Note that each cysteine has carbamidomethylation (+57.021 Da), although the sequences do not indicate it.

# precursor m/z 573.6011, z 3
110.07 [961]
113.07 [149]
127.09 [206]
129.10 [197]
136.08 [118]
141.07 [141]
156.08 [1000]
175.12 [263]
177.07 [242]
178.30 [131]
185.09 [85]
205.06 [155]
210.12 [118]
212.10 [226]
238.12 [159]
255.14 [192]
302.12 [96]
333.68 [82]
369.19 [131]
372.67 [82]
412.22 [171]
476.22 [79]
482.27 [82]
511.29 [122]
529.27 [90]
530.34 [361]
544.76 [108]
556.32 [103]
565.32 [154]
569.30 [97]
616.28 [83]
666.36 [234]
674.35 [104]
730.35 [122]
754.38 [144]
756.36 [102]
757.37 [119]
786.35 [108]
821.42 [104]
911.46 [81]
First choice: M[+15.9949]GPPSGHQGTSPSLNVH
Reliability: confident
Close rivals: none found
Modified residues: oxidation on M1
Elemental formula: C71H111N23O25S
Precursor mass error: -1.6 ppm
Matched intensity: 57%
Bond coverage: 9 of 16
Residues the ladder does not order: M1-G2, P4-Q8, G9-S11
Identified fragments: 110.07 [H immonium] | 141.07 [b2-CH4SO] | 156.08 [y1] | 177.07 [a2] | 185.09 [int(PS)] | 205.06 [b2] | 238.12 [b3-CH4SO] | 255.14 [y2] | 302.12 [b3] | 333.68 [y6++] | 369.19 [y3] | 412.22 [int(PSLN)] | 476.22 [int(PPSGH)] | 482.27 [y4] | 511.29 [int(PSLNV)] | 569.30 [y5] | 616.28 [b7-CH4SO] | 666.36 [y6] | 911.46 [y9]

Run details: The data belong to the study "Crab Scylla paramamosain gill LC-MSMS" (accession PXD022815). In terms of species, the sample is from Scylla paramamosain. Digestion was done with trypsin. Acquired on Orbitrap Fusion Lumos with HCD.